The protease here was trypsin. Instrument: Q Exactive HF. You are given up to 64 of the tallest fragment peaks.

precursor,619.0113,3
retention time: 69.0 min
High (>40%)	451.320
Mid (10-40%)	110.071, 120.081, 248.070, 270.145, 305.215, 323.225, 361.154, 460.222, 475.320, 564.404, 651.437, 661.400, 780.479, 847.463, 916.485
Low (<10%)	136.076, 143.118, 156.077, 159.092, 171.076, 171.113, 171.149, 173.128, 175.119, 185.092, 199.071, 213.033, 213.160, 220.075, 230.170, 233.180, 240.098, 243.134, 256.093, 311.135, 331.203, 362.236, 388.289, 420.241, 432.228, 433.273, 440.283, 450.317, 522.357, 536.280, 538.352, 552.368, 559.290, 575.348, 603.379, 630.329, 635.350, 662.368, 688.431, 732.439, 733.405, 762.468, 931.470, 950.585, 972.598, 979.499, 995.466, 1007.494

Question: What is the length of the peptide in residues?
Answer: It contains 15 residues.

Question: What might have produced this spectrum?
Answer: SC(cam)LVVASTSGLESIK(tmtpro) - 99%

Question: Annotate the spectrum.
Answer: 451.320 = y1+ | 564.404 = y2+ | 651.437 = y3+ | 780.479 = y4+ | 950.585 = y6+ | 248.070 = b2+ | 361.154 = b3+ | 460.222 = b4+ | 559.290 = b5+ | 630.329 = b6+ | 762.468 = y4-H2O+ | 220.075 = a2+ | 432.228 = a4+ | 143.118 = int. VA-CO | 171.113 = int. VA | 213.160 = int. LV | 243.134 = int. LE | 305.215 = intact tag

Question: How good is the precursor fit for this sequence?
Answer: From the calculated m/z, 619.0104, an error of +1.5 ppm follows.

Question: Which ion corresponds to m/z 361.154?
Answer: The peak at m/z 361.154 is b3+: the first 3 residues (SCL), charge 1+.